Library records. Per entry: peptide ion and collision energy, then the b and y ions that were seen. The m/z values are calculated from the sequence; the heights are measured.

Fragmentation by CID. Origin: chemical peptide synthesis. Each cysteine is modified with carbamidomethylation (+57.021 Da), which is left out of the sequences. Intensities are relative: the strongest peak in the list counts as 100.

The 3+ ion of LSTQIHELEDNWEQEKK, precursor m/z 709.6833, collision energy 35
201.123 1 b2
266.658 5 y4^2
275.208 10 y2
331.179 1 y5^2
404.250 2 y3
424.219 6 y6^2
430.230 5 b4
461.753 2 b8^2
481.241 39 y7^2
526.275 2 b9^2
532.309 10 y4
538.754 15 y8^2
543.314 6 b5
603.275 17 y9^2
640.810 6 b11^2
659.817 23 y10^2
661.352 29 y5
680.373 16 b6
724.339 13 y11^2
733.849 6 b12^2
792.868 100 y12^2
798.370 6 b13^2
809.415 9 b7
847.431 13 y6
849.410 68 y13^2
862.400 6 b14^2
913.439 41 y14^2
922.499 7 b8
926.921 18 b15^2
961.474 9 y7
963.963 99 y15^2
990.969 9 b16^2
1007.479 60 y16^2
1051.542 9 b9
1076.501 7 y8
1166.569 10 b10
1205.543 2 y9
1280.612 5 b11
1318.627 3 y10
1447.670 1 y11
1466.691 2 b12
1595.734 1 b13

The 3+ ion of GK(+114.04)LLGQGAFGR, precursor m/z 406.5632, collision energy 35
175.119 2 y1
190.108 5 y3^2
225.627 11 y4^2
232.140 17 y2
254.137 17 y5^2
263.671 3 b4^2
292.182 6 b5^2
300.167 18 b2
318.167 15 y6^2
346.677 32 y7^2
356.211 100 b6^2
379.209 82 y3
384.722 18 b7^2
413.251 16 b3
420.240 32 b8^2
450.246 20 y4
459.761 23 y9^2
493.775 37 b9^2
507.267 88 y5
522.285 5 b10^2
526.335 26 b4
580.830 2 y10^2
583.356 16 b5
635.326 2 y6
692.347 3 y7
711.415 13 b6
768.436 4 b7
839.473 1 b8

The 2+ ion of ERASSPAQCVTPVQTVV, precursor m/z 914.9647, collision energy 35
357.188 1 b3
444.220 5 b4
446.261 7 y4
531.252 24 b5
543.753 1 b10^2
545.329 1 y5
594.277 1 b11^2
628.305 2 b6
642.382 50 y6
692.338 3 b13^2
699.342 11 b7
743.430 39 y7
756.367 28 b14^2
806.891 66 b15^2
827.401 23 b8
842.498 17 y8
850.443 4 y16^2
856.425 100 b16^2
987.431 5 b9
1002.529 9 y9
1086.500 47 b10
1130.587 5 y10
1187.547 98 b11
1201.625 1 y11
1284.600 1 b12
1298.677 18 y12
1383.669 28 b13
1385.709 5 y13
1472.741 1 y14
1511.727 9 b14

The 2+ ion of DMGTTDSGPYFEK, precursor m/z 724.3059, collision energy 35
247.075 11 b2
276.155 14 y2
304.096 10 b3
370.684 3 y6^2
405.144 29 b4
423.224 32 y3
506.192 11 b5
522.238 5 y9^2
572.761 5 y10^2
586.287 6 y4
601.272 48 y11^2
621.218 21 b6
666.792 8 y12^2
683.340 33 y5
708.250 32 b7
740.361 59 y6
765.272 13 b8
827.393 57 y7
862.325 2 b9
942.420 63 y8
1025.388 25 b10
1043.468 100 y9
1144.516 17 y10
1172.456 24 b11
1201.537 62 y11
1301.499 16 b12

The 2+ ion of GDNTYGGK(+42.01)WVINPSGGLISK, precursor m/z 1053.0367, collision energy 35
347.229 3 y3
460.313 2 y4
517.334 2 y5
551.210 2 b5
574.356 5 y6
661.388 3 y7
665.253 1 b7
758.441 78 y8
835.358 6 b8
859.467 5 y16^2
872.484 100 y9
909.991 6 y17^2
967.013 2 y18^2
979.984 2 b19^2
985.568 55 y10
1021.437 25 b9
1024.526 3 y19^2
1084.636 43 y11
1120.506 14 b10
1233.590 35 b11
1270.715 52 y12
1347.633 30 b12
1440.821 7 y13
1444.686 2 b13
1497.842 10 y14
1531.718 3 b14
1554.864 27 y15
1588.739 2 b15
1645.760 1 b16
1717.927 4 y16
1758.845 4 b17
1871.929 9 b18
1958.961 2 b19

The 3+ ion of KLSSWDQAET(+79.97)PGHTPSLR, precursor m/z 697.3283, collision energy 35
236.648 5 y4^2
242.186 9 b2
287.171 3 y5^2
288.203 6 y2
301.668 7 b5^2
329.218 17 b3
355.701 35 y6^2
359.182 4 b6^2
375.235 14 y3
384.212 3 y7^2
416.250 6 b4
423.211 9 b7^2
432.738 100 y8^2
472.288 62 y4
523.245 20 y9^2
573.336 60 y5
587.766 9 y10^2
613.758 17 b10^2
623.285 54 y11^2
662.284 35 b11^2
687.314 17 y12^2
690.795 2 b12^2
710.394 23 y6
717.357 23 b6
744.828 19 y13^2
759.325 16 b13^2
767.416 19 y7
809.849 10 b14^2
837.867 15 y14^2
845.415 24 b7
864.469 22 y8
881.383 18 y15^2
901.891 6 b16^2
916.452 26 b8
924.899 52 y16^2
958.433 10 b17^2
981.441 34 y17^2
1045.483 20 y9
1174.525 3 y10
1226.509 6 b10
1245.562 2 y11
1380.583 3 b12
1517.642 1 b13

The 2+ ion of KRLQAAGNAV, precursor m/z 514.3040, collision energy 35
189.123 5 y2
285.203 6 b2
303.166 2 y3
334.714 3 b6^2
360.188 2 y4
363.224 3 b7^2
398.287 8 b3
420.246 23 b8^2
431.225 4 y5
455.764 100 b9^2
502.262 4 y6
526.346 17 b4
597.383 23 b5
668.420 29 b6
725.442 10 b7
743.405 3 y8
839.485 10 b8
899.506 5 y9
910.522 3 b9

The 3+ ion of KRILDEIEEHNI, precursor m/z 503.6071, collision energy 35
246.145 14 y2
285.203 5 b2
313.703 55 b5^2
321.148 5 y5^2
377.690 9 y6^2
378.224 32 b6^2
383.204 14 y3
398.287 9 b3
434.766 41 b7^2
442.211 9 y7^2
511.371 14 b4
512.246 23 y4
563.809 14 b9^2
626.398 27 b5
632.338 64 b10^2
641.289 100 y5
689.360 100 b11^2
690.859 59 y11^2
754.373 23 y6
755.441 32 b6
868.525 5 b7
883.416 14 y7

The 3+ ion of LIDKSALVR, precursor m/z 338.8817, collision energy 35
194.139 2 y3^2
227.175 8 b2
274.187 6 y2
314.687 1 b6^2
387.271 5 y3
394.735 100 y7^2
451.277 42 y8^2
458.309 2 y4
545.341 5 y5
628.366 1 b6

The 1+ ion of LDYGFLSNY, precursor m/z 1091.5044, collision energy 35
383.156 4 y3
392.182 3 b3
449.203 2 b4
496.240 18 y4
596.271 54 b5
643.309 12 y5
700.330 15 y6
709.356 100 b6
796.388 56 b7
863.393 58 y7
910.430 90 b8
978.420 3 y8

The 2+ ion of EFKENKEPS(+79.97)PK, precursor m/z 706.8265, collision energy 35
244.166 16 y2
405.213 2 b3
411.164 16 y3
501.748 3 b8^2
504.724 5 y8^2
508.217 100 y4
534.256 11 b4
568.771 19 y9^2
585.247 6 b9^2
633.774 20 b10^2
637.259 15 y5
642.305 52 y10^2
765.354 9 y6
776.394 13 b6
879.397 19 y7
905.436 30 b7
1002.489 2 b8
1008.440 19 y8
1169.487 3 b9
1266.540 2 b10

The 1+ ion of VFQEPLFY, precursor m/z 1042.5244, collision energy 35
329.150 5 y2
375.203 1 b3
504.245 5 b4
539.286 53 y4
601.298 2 b5
668.329 6 y5
714.382 16 b6
796.388 6 y6
861.451 100 b7
943.456 1 y7